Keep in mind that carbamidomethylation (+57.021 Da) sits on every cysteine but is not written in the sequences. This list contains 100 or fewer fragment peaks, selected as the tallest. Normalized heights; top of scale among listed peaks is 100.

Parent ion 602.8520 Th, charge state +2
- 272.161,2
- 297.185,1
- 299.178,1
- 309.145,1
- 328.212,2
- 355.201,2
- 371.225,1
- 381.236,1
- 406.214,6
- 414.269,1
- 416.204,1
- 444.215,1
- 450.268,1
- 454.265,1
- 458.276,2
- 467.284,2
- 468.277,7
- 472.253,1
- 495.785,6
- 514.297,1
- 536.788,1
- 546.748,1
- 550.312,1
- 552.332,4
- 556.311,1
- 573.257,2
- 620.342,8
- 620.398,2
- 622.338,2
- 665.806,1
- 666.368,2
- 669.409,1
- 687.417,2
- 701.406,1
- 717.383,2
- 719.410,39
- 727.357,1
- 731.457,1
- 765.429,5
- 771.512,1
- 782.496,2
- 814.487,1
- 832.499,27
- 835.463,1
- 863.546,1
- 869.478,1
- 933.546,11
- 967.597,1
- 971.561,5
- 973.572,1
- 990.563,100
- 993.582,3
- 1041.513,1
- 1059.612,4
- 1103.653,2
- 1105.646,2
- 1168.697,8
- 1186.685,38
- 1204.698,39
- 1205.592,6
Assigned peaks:
406.214  y3
620.342  y4
719.410  y5
832.499  y6
933.546  y7
467.284  y7^2
990.563  y8
495.785  y8^2
1103.653  y9
552.332  y9^2
272.161  b3
458.276  y7-H2O^2
355.201  b4-H2O
468.277  b5-H2O
1204.698  parent
Best match: TLGTIVK[hydroxyisobutyryl]VCK
Confidence in the match: probable
PTMs: hydroxyisobutyrylation on K7; Formula: C53H97N13O16S; Share of listed intensity explained: 68%; Bonds covered: 7 of 9; Neutral mass: 1203.689 Da

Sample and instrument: Species: Mus musculus. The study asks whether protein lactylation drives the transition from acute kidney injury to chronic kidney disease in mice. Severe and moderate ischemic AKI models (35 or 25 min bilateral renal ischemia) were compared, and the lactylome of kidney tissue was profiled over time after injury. Kidney tissue ground in liquid nitrogen and lysed in 8 M urea with deacetylase inhibitors (NAM, TSA). Proteins reduced with DTT, alkylated with iodoacetamide and digested with trypsin. Lactyl-lysine peptides enriched, analysed by LC-MS/MS on a timsTOF Pro. Experimental condition: material: kidney. Cleavage enzyme: trypsin. The instrument in this experiment was timsTOF Pro. These are deconvoluted peaks, so an ion of higher charge, the precursor included, can appear at its 1+ m/z.